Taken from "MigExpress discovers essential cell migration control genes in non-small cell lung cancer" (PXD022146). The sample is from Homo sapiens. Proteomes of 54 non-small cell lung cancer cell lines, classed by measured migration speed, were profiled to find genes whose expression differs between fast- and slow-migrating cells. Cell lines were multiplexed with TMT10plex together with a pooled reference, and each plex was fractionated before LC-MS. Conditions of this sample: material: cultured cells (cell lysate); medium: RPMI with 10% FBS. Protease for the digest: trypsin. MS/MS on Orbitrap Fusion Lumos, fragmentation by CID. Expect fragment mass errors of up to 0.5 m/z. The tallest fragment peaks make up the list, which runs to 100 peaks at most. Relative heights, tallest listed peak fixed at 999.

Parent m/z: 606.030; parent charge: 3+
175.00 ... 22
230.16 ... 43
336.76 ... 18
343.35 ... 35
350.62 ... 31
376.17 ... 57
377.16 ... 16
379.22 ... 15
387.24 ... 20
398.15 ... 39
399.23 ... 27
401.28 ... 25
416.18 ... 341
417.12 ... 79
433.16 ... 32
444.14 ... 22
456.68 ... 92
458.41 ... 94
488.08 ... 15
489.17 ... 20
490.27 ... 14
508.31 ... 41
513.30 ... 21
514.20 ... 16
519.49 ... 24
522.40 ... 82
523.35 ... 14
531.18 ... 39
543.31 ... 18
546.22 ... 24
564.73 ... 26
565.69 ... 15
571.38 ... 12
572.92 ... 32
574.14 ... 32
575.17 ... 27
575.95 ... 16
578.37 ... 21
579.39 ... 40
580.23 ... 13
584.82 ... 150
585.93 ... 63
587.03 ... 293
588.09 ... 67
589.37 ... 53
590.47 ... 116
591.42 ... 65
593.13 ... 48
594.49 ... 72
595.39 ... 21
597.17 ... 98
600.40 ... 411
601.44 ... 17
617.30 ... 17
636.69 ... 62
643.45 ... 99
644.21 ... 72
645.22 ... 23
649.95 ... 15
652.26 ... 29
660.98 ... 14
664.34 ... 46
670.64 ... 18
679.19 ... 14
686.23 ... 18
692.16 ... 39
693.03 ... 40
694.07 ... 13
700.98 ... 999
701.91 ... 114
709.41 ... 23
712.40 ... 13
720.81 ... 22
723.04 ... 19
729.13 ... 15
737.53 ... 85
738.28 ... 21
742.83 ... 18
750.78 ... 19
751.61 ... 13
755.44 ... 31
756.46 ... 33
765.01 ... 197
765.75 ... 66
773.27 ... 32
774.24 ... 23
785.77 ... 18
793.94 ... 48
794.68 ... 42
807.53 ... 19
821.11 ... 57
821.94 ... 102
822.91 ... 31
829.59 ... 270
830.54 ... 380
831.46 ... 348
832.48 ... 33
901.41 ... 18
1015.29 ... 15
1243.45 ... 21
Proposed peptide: [TMT6plex]-LK[TMT6plex]TNQEIDQLR (prob. 0.99)
Mods: a TMT 6/10/11-plex tag on the N-terminus and a TMT 6/10/11-plex tag on K2
Cleavages seen: 9 of 10
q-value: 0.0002
From protein: Progesterone-induced-blocking factor 1 (PIBF1, Q8WXW3)
Residues: 386-396
Observed mass: 1815.068 Da
Stretches of unproven order: K2-T3
Interpreted peaks: 175.00: y(1) | 343.35: b(1) | 398.15: y(3)-H2O | 416.18: y(3) | 417.12: y(3) isotope | 458.41: b(4)^2 | 508.31: y(8)^2 | 522.40: b(5)^2 | 531.18: y(4) | 587.03: b(6)^2 | 600.40: precursor-H2O^3 | 643.45: b(7)^2 | 700.98: b(8)^2 | 737.53: y(10)^2 | 765.01: b(9)^2 | 773.27: y(6) | 821.94: b(10)^2